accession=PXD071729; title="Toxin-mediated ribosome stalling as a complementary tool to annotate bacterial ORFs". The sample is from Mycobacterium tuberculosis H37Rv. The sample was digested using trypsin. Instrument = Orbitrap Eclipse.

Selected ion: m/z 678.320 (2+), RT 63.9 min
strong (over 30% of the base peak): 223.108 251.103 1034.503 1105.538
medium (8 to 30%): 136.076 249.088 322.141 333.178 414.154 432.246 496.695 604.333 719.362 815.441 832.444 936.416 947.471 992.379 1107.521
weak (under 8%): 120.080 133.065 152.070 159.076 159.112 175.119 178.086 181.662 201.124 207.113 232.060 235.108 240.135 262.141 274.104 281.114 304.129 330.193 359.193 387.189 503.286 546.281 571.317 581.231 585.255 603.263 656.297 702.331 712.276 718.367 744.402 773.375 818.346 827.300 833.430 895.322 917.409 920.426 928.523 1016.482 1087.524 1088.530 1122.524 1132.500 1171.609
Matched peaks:
262.141: y(2)
333.178: y(3)
432.246: y(4)
503.286: y(5)
604.333: y(6)
719.362: y(7)
832.444: y(8)
947.471: y(9)
1034.503: y(10)
1105.538: y(11)
251.103: b(2)
322.141: b(3)
702.331: y(7)-NH3
1087.524: y(11)-H2O
304.129: b(3)-H2O
223.108: a(2)
159.076: AS internal
207.113: YA-CO internal
235.108: YA internal
274.104: ASD internal
387.189: ASDI internal
136.076: Imm-Y
1088.530: y(11)-H2O iso1
Sequence: SYASDIDTAVADK [99%]
PTMs: none; Chemical formula: C57H90N14O24; Share of listed intensity explained: 63%; Cleavages seen: 10 of 12; Organism: Mycobacterium tuberculosis; Residues the ladder does not order: S1-Y2, D12-K13